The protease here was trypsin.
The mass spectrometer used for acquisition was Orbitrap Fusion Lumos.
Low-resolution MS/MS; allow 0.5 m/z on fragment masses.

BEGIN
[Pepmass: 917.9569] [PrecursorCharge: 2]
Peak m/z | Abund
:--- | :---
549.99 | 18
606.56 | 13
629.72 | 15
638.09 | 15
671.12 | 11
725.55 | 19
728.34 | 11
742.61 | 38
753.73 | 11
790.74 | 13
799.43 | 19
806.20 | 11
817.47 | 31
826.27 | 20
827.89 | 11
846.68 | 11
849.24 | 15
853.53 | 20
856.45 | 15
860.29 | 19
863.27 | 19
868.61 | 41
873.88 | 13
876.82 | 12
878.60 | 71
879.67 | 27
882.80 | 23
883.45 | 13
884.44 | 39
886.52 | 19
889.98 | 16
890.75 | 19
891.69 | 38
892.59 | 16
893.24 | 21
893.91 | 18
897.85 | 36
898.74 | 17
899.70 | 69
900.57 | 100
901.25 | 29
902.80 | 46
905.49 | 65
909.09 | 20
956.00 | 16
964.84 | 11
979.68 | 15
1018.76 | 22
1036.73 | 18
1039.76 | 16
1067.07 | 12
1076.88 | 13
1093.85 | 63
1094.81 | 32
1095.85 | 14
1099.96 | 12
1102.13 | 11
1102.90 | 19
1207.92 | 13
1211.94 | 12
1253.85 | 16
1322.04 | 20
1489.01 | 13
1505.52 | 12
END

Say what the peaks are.
606.56,y6
878.60,y10
979.68,y11
1036.73,y12
1093.85,y13
1322.04,y15
790.74,y17++
826.27,y18++
882.80,y19++
629.72,b6
742.61,b7
799.43,b8
856.45,b9
1489.01,b17
1018.76,y12-H2O
909.09,parent-H2O++
879.67,y10 13C
1094.81,y13 13C

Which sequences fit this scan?
ALAEEDIGGTGSGATGTTVK (99%)